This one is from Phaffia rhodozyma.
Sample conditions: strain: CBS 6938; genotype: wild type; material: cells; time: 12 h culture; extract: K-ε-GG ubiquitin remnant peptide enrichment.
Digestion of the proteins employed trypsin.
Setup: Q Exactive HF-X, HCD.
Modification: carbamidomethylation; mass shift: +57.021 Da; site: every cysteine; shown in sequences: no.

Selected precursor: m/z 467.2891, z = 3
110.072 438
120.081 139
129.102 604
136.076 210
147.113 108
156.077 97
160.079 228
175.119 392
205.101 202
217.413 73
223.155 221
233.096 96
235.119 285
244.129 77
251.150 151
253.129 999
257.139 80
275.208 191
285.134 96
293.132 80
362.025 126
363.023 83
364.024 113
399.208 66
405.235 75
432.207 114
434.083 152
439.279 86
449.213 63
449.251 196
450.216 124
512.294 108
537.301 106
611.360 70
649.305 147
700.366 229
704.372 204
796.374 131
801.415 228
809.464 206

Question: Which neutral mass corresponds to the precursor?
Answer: 1398.845 Da, where the mass equals 3 times (m/z − 1.00728).

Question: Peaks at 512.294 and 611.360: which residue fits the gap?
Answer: The gap comes to 99.066. The residue that fits is valine (V), residue mass 99.068.

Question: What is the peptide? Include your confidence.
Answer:
1) HIIVKPTVIHSR, 99%

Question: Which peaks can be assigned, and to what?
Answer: imm H (110.072), y1 (175.119), a2 (223.155), y7 (809.464), b2 (251.150), y4 (512.294), y7^2 (405.235), y5 (611.360), y3 (399.208)

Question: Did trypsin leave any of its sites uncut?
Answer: Count: 0.

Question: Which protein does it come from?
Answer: Ribosomal protein L19 (A0A0F7SLK1), residues 52 to 63.

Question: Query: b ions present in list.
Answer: b2.